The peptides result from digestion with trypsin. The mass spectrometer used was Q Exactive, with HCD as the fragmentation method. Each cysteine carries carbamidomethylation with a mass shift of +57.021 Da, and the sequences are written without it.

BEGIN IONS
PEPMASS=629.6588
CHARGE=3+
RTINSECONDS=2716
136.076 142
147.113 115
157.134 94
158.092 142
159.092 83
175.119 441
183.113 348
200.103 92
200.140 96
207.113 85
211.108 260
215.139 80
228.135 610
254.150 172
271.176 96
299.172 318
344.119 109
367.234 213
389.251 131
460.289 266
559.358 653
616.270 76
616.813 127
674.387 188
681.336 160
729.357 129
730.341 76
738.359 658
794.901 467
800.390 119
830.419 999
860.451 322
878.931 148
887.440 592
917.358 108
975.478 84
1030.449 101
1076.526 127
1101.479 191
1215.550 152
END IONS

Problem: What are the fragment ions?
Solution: y1 +R 175.119, y3 +TL 389.251, y4 +A 460.289, y5 +V 559.358, y6 +D 674.387, y8 +GE 860.451, y9 +D 975.478, y10 +T 1076.526, y11^2 +R 616.813, y12^2 +E 681.336, y13^2 +N 738.359, y14^2 +L 794.901, y15^2 +A 830.419, y16^2 +N 887.440, b2 +LN 228.135, b3 +A 299.172, b15^2 800.390, y1-NH3 158.092, y13-H2O^2 729.357, y16-NH3^2 878.931, b2-NH3 211.108, a2 200.140, a3 271.176, internal TL 215.139

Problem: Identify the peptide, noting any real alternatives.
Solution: LNALNERTDGEDVATLR, 0.99

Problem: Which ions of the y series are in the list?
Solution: y1, y3, y4, y5, y6, y8, y9, y10, y11, y12, y13, y14, y15 and y16.

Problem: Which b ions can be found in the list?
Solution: b2, b3 and b15.